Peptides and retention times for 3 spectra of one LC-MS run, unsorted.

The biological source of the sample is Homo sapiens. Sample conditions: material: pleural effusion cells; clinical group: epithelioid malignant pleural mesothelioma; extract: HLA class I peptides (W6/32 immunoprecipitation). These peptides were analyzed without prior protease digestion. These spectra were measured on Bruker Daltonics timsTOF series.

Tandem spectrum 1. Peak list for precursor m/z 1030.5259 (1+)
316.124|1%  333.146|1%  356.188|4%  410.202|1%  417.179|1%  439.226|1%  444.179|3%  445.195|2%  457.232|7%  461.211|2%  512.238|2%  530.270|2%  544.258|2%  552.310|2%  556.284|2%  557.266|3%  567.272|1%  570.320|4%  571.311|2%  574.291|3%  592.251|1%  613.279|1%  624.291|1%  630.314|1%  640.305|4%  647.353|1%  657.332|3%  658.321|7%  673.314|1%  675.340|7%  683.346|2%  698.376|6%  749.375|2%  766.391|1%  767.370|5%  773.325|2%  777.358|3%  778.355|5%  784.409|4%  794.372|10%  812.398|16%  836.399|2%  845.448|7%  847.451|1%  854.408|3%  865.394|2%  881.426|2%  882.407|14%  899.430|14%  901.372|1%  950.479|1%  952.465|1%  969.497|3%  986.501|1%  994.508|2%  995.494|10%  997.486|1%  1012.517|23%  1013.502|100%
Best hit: QGFQLTHSL - high, 99%
Fragment matches: 356.188 y3 | 439.226 y4-H2O | 444.179 b4-NH3 | 457.232 y4 | 461.211 b4 | 552.310 y5-H2O | 556.284 b5-H2O | 557.266 b5-NH3 | 570.320 y5 | 574.291 b5 | 647.353 a6 | 657.332 b6-H2O | 658.321 b6-NH3 | 675.340 b6 | 698.376 y6 | 784.409 a7 | 812.398 b7 | 845.448 y7 | 881.426 b8-H2O | 882.407 b8-NH3 | 899.430 b8 | 1012.517 p-H2O | 1013.502 p-NH3
RT: 29.3 min

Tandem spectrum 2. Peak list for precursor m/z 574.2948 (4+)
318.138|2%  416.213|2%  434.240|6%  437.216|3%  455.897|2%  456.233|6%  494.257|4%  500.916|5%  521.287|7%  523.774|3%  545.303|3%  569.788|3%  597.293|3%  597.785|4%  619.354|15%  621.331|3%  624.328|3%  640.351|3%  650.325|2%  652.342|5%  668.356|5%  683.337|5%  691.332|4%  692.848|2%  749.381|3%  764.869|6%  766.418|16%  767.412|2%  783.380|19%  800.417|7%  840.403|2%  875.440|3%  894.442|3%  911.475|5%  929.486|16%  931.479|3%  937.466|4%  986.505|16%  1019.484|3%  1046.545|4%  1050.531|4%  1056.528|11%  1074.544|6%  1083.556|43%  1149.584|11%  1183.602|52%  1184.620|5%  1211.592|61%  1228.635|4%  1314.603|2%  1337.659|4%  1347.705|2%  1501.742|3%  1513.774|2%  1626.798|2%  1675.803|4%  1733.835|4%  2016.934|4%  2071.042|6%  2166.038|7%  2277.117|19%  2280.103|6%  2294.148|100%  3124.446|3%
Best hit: HRINFDKYHPGYFGKVGMK - high, 99%
Fragment matches: 318.138 internal PGY | 434.240 y4 | 455.897 b11+++ | 521.287 b4 | 545.303 y5-NH3 | 569.788 p-H2O++++ | 597.293 b9-H2O++ | 597.785 b9-NH3++ | 619.354 y6 | 650.325 internal PGYFGK | 668.356 b5 | 683.337 b11++ | 764.869 b12++ | 766.418 y7 | 767.412 y7 M+1 | 783.380 b6 | 894.442 b7-NH3 | 911.475 b7 | 929.486 y8 | 986.505 y9 | 1046.545 a8 | 1056.528 b8-H2O | 1074.544 b8 | 1083.556 y10 | 1183.602 a9 | 1184.620 a9 M+1 | 1211.592 b9 | 1626.798 y14 | 1675.803 b13 | 2294.148 p
RT: 28.5 min

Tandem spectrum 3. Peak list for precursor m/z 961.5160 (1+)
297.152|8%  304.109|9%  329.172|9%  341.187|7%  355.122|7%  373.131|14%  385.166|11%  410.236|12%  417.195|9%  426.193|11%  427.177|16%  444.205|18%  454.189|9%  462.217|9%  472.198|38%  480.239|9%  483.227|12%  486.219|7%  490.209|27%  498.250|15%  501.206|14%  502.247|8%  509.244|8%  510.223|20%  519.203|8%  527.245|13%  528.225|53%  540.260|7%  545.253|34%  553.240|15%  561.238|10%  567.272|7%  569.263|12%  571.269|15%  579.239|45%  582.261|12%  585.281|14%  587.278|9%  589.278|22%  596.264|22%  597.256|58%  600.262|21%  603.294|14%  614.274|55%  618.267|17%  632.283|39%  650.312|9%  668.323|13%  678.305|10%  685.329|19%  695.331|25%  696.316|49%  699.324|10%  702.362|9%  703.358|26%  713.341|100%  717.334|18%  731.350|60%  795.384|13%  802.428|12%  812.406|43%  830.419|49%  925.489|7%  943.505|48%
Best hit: QISDTSVVL - high, 99%
Fragment matches: 304.109 internal SDT | 417.195 internal ISDT | 426.193 b4-H2O | 427.177 b4-NH3 | 444.205 b4 | 527.245 b5-H2O | 528.225 b5-NH3 | 545.253 b5 | 614.274 b6-H2O | 632.283 b6 | 702.362 y7-H2O | 703.358 a7 | 713.341 b7-H2O | 731.350 b7 | 802.428 a8 | 812.406 b8-H2O | 830.419 b8 | 943.505 p-H2O
RT: 32.2 min